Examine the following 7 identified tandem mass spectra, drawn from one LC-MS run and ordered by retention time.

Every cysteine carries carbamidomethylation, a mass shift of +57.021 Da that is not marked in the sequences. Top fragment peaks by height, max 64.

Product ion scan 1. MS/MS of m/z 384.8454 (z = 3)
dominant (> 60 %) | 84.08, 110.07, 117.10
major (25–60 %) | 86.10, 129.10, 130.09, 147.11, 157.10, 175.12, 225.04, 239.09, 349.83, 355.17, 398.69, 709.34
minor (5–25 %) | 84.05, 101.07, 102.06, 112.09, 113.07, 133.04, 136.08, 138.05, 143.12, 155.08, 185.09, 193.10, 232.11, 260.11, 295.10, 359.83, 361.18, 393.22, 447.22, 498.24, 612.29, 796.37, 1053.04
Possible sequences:
1. VCPSPNHGER [99%]
Intensity explained: 40%; Stretches of unproven order: V1-C2, G8-E9
Interpreted peaks:
84.05  Imm-E-H2O
102.06  Imm-E
110.07  Imm-H
112.09  Imm-R-NH3
133.04  Imm-C(cam)
175.12  y1
232.11  a2
260.11  b2
355.17  y6²⁺
361.18  y3
398.69  y7²⁺
447.22  y8²⁺
498.24  y4
612.29  y5
709.34  y6
796.37  y7

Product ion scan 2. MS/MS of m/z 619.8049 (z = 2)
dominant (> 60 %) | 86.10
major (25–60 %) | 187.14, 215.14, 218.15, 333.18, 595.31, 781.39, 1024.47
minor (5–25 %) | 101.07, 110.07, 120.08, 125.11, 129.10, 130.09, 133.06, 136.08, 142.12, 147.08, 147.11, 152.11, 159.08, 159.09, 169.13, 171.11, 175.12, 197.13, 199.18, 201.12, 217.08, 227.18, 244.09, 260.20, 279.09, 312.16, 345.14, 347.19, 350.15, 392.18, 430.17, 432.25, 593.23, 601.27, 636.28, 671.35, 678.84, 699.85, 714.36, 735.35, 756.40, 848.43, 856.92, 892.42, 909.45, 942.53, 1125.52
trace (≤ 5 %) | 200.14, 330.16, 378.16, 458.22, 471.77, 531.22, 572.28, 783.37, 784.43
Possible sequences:
1. LTDQWYVDAK [99%]
Intensity explained: 69%; Stretches of unproven order: none
Interpreted peaks:
86.10  Imm-L/I
101.07  Imm-Q
129.10  y1-H2O
130.09  y1-NH3
136.08  Imm-Y
147.11  y1
159.09  Imm-W
187.14  a2
197.13  b2-H2O
200.14  y2-H2O
201.12  y2-NH3
215.14  b2
217.08  int. TD
218.15  y2
244.09  int. DQ
312.16  b3-H2O
330.16  b3
333.18  y3
345.14  int. TDQ
350.15  int. WY
378.16  int. YVD
430.17  int. DQW
432.25  y4
458.22  b4
531.22  int. TDQW
593.23  int. DQWY
595.31  y5
781.39  y6
892.42  y7-NH3
909.45  y7
1024.47  y8
1125.52  y9

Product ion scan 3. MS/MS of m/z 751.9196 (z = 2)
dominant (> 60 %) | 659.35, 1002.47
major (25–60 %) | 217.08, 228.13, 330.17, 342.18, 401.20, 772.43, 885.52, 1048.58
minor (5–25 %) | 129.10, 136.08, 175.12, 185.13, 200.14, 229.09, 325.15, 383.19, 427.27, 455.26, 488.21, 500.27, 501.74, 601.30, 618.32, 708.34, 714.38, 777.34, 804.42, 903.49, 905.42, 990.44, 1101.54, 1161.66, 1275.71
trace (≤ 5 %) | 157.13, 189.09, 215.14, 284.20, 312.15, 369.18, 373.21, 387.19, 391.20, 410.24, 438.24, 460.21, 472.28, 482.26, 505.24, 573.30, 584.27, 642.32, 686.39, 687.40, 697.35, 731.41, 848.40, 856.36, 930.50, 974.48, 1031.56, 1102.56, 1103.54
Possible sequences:
1. LNNLYLLPASQTR [99%]
Intensity explained: 49%; Protein: Septum site-determining protein MinD (minD, A0A3G8M882); Stretches of unproven order: L1-N2, P8-T12
Interpreted peaks:
136.08  Imm-Y
175.12  y1
200.14  a2
228.13  b2
229.09  int. NN
325.15  b3-NH3
342.18  b3
391.20  int. NLY
427.27  a4
438.24  b4-NH3
455.26  b4
505.24  int. NNLY
601.30  b5-NH3
618.32  b5
642.32  y6-NH3
659.35  y6
714.38  b6-NH3
731.41  b6
772.43  y7
885.52  y8
1031.56  y9-NH3
1048.58  y9
1161.66  y10
1275.71  y11

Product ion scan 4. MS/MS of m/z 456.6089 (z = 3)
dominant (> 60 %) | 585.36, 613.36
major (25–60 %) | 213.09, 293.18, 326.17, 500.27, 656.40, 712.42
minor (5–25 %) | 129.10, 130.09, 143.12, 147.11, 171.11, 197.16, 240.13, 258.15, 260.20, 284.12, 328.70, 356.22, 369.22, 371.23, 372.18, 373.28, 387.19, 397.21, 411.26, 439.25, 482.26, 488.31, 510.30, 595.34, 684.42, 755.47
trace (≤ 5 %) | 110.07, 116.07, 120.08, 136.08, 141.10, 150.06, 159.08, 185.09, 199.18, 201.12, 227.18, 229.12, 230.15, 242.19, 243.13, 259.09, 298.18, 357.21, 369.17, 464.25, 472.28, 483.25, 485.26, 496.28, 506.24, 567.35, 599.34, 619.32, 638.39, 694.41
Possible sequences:
1. KEELLVAPDILK [99%]
Intensity explained: 89%; Protein: Transcription termination factor Rho (rho, A0A3G8M792); Stretches of unproven order: K1-E2
Interpreted peaks:
129.10  y1-H2O
130.09  y1-NH3
143.12  int. VA-CO
147.11  y1
171.11  int. VA
185.09  b3-H2O²⁺
199.18  int. LL-CO
201.12  int. DI-CO
213.09  int. PD
227.18  int. LL
229.12  int. DI
230.15  a2
240.13  b2-H2O
242.19  y2-H2O
243.13  int. EL
258.15  b2
259.09  int. EE
260.20  y2
284.12  int. APD
293.18  y5²⁺
298.18  b5-H2O²⁺
326.17  int. PDI
328.70  y6²⁺
356.22  int. ELL
369.17  b3-H2O
372.18  int. EEL
373.28  y3
387.19  b3
397.21  int. APDI
439.25  int. PDIL
472.28  a4
482.26  b4-H2O
485.26  int. EELL
488.31  y4
500.27  b4
567.35  y5-H2O
585.36  y5
595.34  b5-H2O
613.36  b5
638.39  y6-H2O
656.40  y6
694.41  b6-H2O
712.42  b6
755.47  y7

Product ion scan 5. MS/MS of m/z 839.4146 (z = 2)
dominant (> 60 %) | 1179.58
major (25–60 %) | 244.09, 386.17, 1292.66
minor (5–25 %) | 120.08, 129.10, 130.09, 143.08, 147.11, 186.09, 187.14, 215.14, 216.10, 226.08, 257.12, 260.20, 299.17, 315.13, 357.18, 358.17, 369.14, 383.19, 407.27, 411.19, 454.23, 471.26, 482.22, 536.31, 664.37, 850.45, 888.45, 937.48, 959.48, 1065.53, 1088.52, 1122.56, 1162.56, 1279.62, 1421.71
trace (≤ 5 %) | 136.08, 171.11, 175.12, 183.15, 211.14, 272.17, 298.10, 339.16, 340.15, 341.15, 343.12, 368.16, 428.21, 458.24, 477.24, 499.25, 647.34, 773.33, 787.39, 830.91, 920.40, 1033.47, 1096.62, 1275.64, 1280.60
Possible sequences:
1. AANELGGQSWQEFLK [99%]
Intensity explained: 76%; Stretches of unproven order: none
Interpreted peaks:
120.08  Imm-F
129.10  y1-H2O
130.09  y1-NH3
143.08  b2
147.11  y1
171.11  int. LG
186.09  int. AN
216.10  int. QS
226.08  int. NE-H2O
244.09  int. NE
257.12  b3
260.20  y2
315.13  int. ANE
339.16  int. NEL-H2O
357.18  int. NEL
358.17  a4
368.16  b4-H2O
369.14  b4-NH3
386.17  b4
407.27  y3
428.21  int. ANEL
471.26  a5
482.22  b5-NH3
499.25  b5
536.31  y4
647.34  y5-NH3
664.37  y5
830.91  parent-NH3²⁺
850.45  y6
937.48  y7
1065.53  y8
1122.56  y9
1179.58  y10
1275.64  y11-NH3
1292.66  y11
1421.71  y12

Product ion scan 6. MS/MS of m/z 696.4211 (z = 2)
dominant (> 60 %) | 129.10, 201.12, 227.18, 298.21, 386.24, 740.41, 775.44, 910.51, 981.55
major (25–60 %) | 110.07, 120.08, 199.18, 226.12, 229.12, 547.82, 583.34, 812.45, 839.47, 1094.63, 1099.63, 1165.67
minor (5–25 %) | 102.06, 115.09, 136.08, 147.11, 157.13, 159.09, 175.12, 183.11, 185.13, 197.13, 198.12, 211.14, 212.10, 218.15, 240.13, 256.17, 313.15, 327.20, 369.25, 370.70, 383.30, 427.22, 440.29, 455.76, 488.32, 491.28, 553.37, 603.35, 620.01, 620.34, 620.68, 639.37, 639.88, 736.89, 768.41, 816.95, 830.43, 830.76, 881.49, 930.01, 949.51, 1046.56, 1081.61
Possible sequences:
1. LLALAAVHDVLTR [99%]
Intensity explained: 48%; Stretches of unproven order: V10-T12
Interpreted peaks:
110.07  Imm-H
157.13  int. LA-CO
175.12  y1
185.13  int. LA
199.18  a2
227.18  b2
256.17  int. ALA
298.21  b3
327.20  int. ALAA
369.25  int. LALA
370.70  y6²⁺
455.76  y8²⁺
488.32  y4
491.28  y9²⁺
547.82  y10²⁺
553.37  b6
583.34  y11²⁺
603.35  y5
639.88  y12²⁺
740.41  y6
839.47  y7
910.51  y8
981.55  y9
1094.63  y10
1165.67  y11

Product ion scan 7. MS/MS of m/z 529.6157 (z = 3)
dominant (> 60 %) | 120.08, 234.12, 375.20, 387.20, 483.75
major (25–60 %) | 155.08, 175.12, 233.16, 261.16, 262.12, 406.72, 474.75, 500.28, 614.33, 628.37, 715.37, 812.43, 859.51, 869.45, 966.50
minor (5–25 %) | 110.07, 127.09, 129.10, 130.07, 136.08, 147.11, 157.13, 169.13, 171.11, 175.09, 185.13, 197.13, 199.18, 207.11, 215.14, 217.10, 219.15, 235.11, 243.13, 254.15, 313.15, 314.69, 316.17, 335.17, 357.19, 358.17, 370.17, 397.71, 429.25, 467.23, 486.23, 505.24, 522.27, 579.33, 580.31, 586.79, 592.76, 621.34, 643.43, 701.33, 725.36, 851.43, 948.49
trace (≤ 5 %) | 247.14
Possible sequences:
1. NFLFVPGPTNLPDR [99%]
Intensity explained: 77%; Stretches of unproven order: N1-F2, P12-D13
Interpreted peaks:
120.08  Imm-F
127.09  int. PG-CO
155.08  int. PG
169.13  int. VP-CO
175.12  y1
197.13  int. VP
219.15  int. FV-CO
233.16  int. FL-CO
234.12  a2
247.14  int. FV
254.15  int. VPG
261.16  int. FL
262.12  b2
313.15  int. PTN
357.19  b3-H2O
358.17  b3-NH3
370.17  y3-NH3
375.20  b3
387.20  y3
397.71  y7-H2O²⁺
406.72  y7²⁺
467.23  int. PGPTN
474.75  y9-H2O²⁺
483.75  y9²⁺
500.28  y4
505.24  b4-NH3
522.27  b4
580.31  int. PGPTNL
614.33  y5
621.34  b5
715.37  y6
812.43  y7
851.43  y8-H2O
869.45  y8
948.49  y9-H2O
966.50  y9

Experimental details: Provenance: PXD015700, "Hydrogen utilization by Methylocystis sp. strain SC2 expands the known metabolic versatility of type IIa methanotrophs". Organism: Methylocystis hydrogenophila. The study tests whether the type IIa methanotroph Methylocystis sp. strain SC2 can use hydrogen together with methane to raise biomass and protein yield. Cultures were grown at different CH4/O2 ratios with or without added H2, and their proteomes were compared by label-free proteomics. Experimental condition: strain: SC2; material: cells. Proteins were digested with trypsin. Mass spectrometer: Q Exactive.